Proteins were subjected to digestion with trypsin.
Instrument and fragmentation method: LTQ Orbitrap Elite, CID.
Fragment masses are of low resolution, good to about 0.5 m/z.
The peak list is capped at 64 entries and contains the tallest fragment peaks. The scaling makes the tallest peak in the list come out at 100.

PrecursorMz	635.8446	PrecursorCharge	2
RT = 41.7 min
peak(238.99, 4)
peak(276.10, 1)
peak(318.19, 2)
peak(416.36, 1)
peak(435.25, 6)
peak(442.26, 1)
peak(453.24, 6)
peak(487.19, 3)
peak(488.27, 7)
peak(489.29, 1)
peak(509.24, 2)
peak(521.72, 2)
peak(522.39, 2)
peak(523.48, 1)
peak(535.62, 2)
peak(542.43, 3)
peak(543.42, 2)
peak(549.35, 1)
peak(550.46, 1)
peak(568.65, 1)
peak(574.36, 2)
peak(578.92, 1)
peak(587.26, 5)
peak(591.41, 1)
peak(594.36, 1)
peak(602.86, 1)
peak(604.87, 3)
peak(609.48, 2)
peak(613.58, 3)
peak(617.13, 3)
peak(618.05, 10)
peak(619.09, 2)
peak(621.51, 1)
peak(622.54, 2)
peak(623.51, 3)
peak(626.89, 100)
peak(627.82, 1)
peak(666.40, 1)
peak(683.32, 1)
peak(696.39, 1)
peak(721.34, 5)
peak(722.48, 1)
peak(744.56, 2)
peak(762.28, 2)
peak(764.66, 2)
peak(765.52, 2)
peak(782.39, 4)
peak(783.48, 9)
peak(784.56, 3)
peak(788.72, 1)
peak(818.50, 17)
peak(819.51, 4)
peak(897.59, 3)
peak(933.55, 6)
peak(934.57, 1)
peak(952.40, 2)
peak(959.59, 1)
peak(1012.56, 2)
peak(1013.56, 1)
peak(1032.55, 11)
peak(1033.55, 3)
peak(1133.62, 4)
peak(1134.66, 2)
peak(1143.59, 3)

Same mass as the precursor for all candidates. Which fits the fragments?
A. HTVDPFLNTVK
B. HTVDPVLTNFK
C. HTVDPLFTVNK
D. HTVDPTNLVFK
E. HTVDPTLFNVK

B. Number of matched b and y ions: 10 for A, 13 for B, 9 for C, 11 for D and 10 for E.

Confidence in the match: confident
Fragment matches: 238.99 [b2], 435.25 [b4-H2O], 453.24 [b4], 509.24 [y4], 626.89 [p-H2O 2+], 721.34 [y6], 722.48 [y6 isotope], 818.50 [y7], 819.51 [y7 isotope], 933.55 [y8], 934.57 [y8 isotope], 1032.55 [y9], 1033.55 [y9 isotope], 1133.62 [y10], 1134.66 [y10 isotope]